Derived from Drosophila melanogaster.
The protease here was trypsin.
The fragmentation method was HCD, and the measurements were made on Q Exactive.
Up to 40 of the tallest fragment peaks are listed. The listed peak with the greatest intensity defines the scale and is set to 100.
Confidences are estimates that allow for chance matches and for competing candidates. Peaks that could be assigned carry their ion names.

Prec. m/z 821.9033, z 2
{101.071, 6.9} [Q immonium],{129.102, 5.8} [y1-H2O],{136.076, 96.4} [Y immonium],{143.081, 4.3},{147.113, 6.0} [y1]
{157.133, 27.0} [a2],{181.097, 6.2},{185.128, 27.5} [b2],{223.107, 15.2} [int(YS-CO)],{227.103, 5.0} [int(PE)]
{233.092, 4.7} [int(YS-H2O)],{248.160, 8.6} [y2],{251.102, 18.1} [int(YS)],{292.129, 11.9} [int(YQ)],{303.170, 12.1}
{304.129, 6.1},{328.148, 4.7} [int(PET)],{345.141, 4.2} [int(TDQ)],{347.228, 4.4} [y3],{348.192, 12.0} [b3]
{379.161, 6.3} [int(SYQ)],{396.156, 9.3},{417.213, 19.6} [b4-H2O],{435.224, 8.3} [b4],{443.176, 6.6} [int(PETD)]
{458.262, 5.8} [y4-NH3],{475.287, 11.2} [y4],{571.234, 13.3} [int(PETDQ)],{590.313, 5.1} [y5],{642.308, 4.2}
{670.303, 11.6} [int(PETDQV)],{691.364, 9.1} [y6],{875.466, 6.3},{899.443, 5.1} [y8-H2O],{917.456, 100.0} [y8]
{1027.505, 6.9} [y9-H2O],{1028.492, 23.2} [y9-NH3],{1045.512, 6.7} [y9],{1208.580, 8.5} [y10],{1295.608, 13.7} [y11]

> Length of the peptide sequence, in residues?
14 residues long.

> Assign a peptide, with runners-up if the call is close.
ALYSYQPETDQVTK
Probability correct: 99%
Alternatives: none close

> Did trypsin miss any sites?
No.

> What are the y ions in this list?
y1, y2, y3, y4, y5, y6, y8, y9, y10 and y11.

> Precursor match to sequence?
A theoretical m/z of 821.9016 puts the error at +2.1 ppm.